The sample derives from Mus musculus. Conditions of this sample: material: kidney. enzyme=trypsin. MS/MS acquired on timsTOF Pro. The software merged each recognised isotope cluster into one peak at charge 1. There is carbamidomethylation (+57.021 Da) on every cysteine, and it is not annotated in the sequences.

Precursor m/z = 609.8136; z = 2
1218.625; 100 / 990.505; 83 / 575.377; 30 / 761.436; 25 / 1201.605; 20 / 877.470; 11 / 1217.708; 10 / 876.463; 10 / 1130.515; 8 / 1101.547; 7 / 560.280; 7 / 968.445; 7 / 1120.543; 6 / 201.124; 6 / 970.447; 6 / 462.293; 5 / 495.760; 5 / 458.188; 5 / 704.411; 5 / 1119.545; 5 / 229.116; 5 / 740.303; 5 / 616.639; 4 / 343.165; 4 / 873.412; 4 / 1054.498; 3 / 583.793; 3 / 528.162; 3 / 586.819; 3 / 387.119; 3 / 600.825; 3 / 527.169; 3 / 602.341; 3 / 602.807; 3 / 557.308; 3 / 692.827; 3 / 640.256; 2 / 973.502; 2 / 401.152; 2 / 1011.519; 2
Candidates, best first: {"VENDGELK[hydroxyisobutyryl]TK": "80%"}
Peak annotations: 1218.625 [parent] | 990.505 [y8] | 575.377 [y4] | 761.436 [y6] | 876.463 [y7] | 1101.547 [y9-H2O] | 560.280 [y9++] | 1120.543 [y9 M+1] | 201.124 [a2] | 462.293 [y3] | 495.760 [y8++] | 458.188 [b4] | 704.411 [y5] | 1119.545 [y9] | 229.116 [b2] | 740.303 [b7-NH3] | 343.165 [b3] | 1054.498 [b9-H2O] | 973.502 [y8-NH3]